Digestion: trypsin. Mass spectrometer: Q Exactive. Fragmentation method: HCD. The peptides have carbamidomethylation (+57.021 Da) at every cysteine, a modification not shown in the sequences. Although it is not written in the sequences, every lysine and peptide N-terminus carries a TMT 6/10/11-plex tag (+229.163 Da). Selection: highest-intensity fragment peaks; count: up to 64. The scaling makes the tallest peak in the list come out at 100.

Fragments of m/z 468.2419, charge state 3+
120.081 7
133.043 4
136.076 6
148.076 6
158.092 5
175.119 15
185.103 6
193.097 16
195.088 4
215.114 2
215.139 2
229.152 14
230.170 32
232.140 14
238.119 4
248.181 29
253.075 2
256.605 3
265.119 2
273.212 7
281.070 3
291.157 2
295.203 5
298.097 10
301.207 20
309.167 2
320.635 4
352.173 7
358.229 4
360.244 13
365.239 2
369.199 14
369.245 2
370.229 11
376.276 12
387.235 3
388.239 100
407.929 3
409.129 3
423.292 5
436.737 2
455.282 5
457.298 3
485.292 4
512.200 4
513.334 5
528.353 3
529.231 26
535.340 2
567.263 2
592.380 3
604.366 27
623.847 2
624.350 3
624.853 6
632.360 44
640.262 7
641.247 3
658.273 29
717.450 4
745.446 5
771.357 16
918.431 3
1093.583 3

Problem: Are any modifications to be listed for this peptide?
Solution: No modification to report.

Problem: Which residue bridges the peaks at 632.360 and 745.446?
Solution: Observed 113.086, residue mass 113.084, matched to leucine or isoleucine (L/I).

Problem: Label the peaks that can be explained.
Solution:
  175.119 y1+ +R
  232.140 y2+ +G
  369.199 y3+ +H
  185.103 y3++
  529.231 y4+ +C
  265.119 y4++
  658.273 y5+ +E
  771.357 y6+ +L
  918.431 y7+ +F
  301.207 b1+ +A
  388.239 b2+ +S
  485.292 b3+ +P
  632.360 b4+ +F
  745.446 b5+ +L
  158.092 y1-NH3+
  215.114 y2-NH3+
  352.173 y3-NH3+
  512.200 y4-NH3+
  256.605 y4-NH3++
  640.262 y5-H2O+
  641.247 y5-NH3+
  320.635 y5-H2O++
  370.229 b2-H2O+
  273.212 a1+
  360.244 a2+
  457.298 a3+
  604.366 a4+
  717.450 a5+
  195.088 internal-HG
  298.097 internal-CH
  120.081 immonium F
  133.043 immonium C(cam)
  230.170 whole tag

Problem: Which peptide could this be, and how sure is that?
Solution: ASPFLECHGR
P(correct): 95%

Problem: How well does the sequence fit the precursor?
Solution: +0.9 ppm, based on a calculated m/z of 468.2415.

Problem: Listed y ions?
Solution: y1, y2, y3, y4, y5, y6 and y7.

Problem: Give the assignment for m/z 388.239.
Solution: The peak at m/z 388.239 is assigned to b2+, which represents the first 2 residues (AS), charge 1+.